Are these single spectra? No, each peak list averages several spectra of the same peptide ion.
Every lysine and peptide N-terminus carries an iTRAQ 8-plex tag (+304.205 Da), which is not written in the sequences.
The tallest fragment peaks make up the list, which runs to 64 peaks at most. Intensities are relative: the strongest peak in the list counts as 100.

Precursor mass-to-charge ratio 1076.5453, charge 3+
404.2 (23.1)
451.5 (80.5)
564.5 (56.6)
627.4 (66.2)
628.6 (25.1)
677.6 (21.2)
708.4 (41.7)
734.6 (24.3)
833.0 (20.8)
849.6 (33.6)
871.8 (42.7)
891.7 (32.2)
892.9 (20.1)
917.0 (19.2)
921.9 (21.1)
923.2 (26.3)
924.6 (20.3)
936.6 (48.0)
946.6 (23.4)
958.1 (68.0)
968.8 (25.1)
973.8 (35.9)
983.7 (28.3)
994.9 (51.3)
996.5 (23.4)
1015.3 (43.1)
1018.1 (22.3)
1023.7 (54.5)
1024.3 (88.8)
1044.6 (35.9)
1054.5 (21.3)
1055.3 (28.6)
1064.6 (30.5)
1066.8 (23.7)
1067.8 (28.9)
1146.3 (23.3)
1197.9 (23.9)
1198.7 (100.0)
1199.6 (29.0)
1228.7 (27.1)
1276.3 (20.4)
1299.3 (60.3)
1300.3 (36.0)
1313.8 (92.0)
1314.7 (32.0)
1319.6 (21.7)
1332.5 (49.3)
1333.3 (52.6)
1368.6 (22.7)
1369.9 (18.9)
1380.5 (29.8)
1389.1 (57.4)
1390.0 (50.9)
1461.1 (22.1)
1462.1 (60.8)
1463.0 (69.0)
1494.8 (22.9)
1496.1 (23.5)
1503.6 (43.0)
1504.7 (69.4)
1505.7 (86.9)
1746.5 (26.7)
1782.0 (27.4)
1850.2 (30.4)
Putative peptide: QQFPYMVDPNTGVSMYESDGIIK (prob. 0.99)
Molecular formula: C130[13C]14H223N33[15N]2O44S2
Monoisotopic mass: 3226.6140 Da
Fragment ions:
mz,ion
451.5,y1
564.5,y2
677.6,y3
708.4,b3
734.6,y4
833.0,b12-H2O 2+
849.6,y5
891.7,b13 2+
936.6,y6
958.1,y15 2+
1198.7,b7
1199.6,b7 iso1
1228.7,y8
1276.3,b20 2+
1313.8,b8
1314.7,b8 iso1
1332.5,b21 2+
1380.5,b22-H2O 2+
1389.1,b22 2+
1782.0,b13

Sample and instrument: Organism: Arabidopsis thaliana. Ions fragmented via CID. Fragment masses are of low resolution, good to about 0.5 m/z.